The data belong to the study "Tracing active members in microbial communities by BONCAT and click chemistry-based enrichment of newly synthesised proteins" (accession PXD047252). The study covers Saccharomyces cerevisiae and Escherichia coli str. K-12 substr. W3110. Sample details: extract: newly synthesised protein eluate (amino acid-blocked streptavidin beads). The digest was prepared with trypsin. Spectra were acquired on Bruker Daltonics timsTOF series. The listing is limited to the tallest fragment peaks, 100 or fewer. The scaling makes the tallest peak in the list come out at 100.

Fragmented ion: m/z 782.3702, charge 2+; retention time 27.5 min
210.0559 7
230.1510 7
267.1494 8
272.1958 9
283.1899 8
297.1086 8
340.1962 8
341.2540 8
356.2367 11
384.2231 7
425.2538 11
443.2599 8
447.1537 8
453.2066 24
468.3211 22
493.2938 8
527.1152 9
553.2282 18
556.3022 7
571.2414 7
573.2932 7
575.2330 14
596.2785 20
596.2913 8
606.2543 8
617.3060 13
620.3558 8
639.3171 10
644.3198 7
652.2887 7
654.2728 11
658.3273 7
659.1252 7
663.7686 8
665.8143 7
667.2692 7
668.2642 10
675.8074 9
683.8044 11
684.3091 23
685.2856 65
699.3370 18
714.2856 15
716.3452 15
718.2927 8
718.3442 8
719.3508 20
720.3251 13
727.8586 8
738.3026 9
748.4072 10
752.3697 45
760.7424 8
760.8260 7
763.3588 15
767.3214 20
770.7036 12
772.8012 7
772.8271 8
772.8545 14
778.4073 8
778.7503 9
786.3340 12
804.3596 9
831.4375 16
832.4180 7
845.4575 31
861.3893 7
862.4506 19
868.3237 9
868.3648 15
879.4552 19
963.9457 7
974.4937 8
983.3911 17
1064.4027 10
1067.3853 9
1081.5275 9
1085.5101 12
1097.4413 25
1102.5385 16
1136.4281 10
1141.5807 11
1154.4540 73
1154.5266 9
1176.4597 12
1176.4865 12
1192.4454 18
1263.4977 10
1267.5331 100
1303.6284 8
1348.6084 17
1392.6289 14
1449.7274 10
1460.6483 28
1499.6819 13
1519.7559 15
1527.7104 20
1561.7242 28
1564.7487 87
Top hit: SKQVSFTTPYYEN
Confidence: about even, 55%
Fragment matches: 685.29 y5+, 879.46 b8+, 1348.61 y11+, 716.35 b12++, 786.33 y6+, 425.25 b4-H2O+, 668.26 y5-NH3+, 778.41 b7+, 443.26 b4+, 667.27 y5-H2O+